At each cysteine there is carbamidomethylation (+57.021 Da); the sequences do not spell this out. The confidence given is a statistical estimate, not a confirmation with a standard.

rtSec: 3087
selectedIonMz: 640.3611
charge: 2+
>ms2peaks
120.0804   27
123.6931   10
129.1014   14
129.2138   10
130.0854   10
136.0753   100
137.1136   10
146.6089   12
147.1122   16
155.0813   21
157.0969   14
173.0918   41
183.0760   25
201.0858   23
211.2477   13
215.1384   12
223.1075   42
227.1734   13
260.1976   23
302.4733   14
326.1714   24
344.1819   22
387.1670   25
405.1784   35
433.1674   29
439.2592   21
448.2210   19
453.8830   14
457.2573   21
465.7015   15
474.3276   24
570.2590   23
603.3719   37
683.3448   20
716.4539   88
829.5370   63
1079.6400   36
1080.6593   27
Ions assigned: 136.0753 is Y immonium; 716.4539 is y6; 829.5370 is y7; 173.0918 is a2; 603.3719 is y5; 1079.6400 is y9; 433.1674 is b4-18; 183.0760 is b2-18; 474.3276 is y4; 326.1714 is internal LET-18; 260.1976 is y2; 201.0858 is b2; 344.1819 is internal LET; 147.1122 is y1; 129.1014 is y1-18; 227.1734 is internal LL; 215.1384 is internal TI; 130.0854 is y1-17
Likeliest peptide: EASYLLETILK (0.99)
Modifications: none; Molecular formula: C59H98N12O19; Calculated mass: 1278.7071 Da; Matched intensity: 60%; Protein: tRNA (32-2'-O)-methyltransferase regulator TRM732 (TRM732, Q03496); Organism: Saccharomyces cerevisiae; Neutral mass: 1278.708 Da

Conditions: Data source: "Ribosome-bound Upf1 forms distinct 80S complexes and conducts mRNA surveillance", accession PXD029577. The sample under study is from Saccharomyces cerevisiae. Conditions of this sample: method: Orbitrap Fusion Lumos, C-terminal FLAG tag dataset. The peptides come from proteins digested with trypsin.